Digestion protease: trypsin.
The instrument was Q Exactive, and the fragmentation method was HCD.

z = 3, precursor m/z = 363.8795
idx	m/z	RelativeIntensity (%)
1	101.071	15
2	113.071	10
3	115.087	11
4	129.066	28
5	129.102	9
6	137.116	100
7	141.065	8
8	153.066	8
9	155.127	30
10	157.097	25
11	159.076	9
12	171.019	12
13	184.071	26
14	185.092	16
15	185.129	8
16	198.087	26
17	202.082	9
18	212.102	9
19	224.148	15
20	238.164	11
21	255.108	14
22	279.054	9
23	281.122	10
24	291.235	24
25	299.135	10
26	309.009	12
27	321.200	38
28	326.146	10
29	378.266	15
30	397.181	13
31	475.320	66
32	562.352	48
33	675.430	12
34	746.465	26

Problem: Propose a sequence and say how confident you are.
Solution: AGGSAALSPSK[Label:13C(6)15N(2)]K[Label:13C(6)15N(2)] (prob. 0.99)

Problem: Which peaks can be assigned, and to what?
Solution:
155.127	y1
291.235	y2
378.266	y3
475.320	y4
238.164	y4(2+)
562.352	y5
675.430	y6
746.465	y7
129.066	b2
137.116	y1-H2O
255.108	b4-H2O
326.146	b5-H2O
397.181	b6-H2O
101.071	a2
141.065	int SA-H2O
157.097	int SP-CO
159.076	int SA
184.071	int GGS-H2O
185.092	int SP
185.129	int AL
202.082	int GGS
224.148	int SK[Label:13C(6)15N(2)]
321.200	int PSK[Label:13C(6)15N(2)]

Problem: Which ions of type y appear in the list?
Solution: y1, y2, y3, y4, y5, y6 and y7.

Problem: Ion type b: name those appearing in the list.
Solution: b2.

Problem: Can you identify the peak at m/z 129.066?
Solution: Ion b2 is the peak at m/z 129.066: the first 2 residues (AG), charge 1+.

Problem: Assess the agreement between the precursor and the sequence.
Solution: Computed m/z 363.8793, giving +0.5 ppm error.